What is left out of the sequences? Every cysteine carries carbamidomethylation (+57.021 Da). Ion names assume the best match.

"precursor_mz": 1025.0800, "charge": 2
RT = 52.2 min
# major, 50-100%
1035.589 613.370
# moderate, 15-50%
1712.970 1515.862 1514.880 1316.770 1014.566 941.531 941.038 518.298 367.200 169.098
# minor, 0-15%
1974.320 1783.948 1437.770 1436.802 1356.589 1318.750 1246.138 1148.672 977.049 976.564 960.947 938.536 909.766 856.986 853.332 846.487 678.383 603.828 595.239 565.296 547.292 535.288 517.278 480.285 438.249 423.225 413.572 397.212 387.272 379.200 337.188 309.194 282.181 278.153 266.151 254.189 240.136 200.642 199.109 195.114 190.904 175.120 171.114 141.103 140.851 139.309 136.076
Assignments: 613.370 is y5 | 1035.589 is y9 | 941.531 is y18++ iso1 | 941.038 is y18++ | 1316.770 is y12 | 1514.880 is y14 | 1014.566 is b11 | 169.098 is b2 | 1712.970 is y16 | 367.200 is PAPT internal | 337.188 is b4 | 266.151 is b3 | 938.536 is y8 | 535.288 is b6 | 1436.802 is b15 | 856.986 is y16++ | 423.225 is PPID internal | 387.272 is y3 | 175.120 is y1 | 199.109 is PT internal | 480.285 is PTPAI internal | 1148.672 is y10 | 282.181 is PAI internal | 517.278 is b6-H2O | 240.136 is APA internal | 141.103 is a2 | 397.212 is PTPT internal | 309.194 is a4 | 171.114 is PT-CO internal | 195.114 is PP internal
Suggested sequence: PAPAPTPTPAIPPIDPEVLR (prob. 0.99)
PTMs: none | Calculated mass: 2048.1306 Da | Mass error: +7.2 ppm | Cleavages seen: 11 of 19 | Order not fixed by the main ion series: P1-A2, P5-T6, P7-T8, P9-A10, P13-D15, P16-E17, V18-L19

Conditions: Derived from Homo sapiens. Fragment ions were generated by HCD.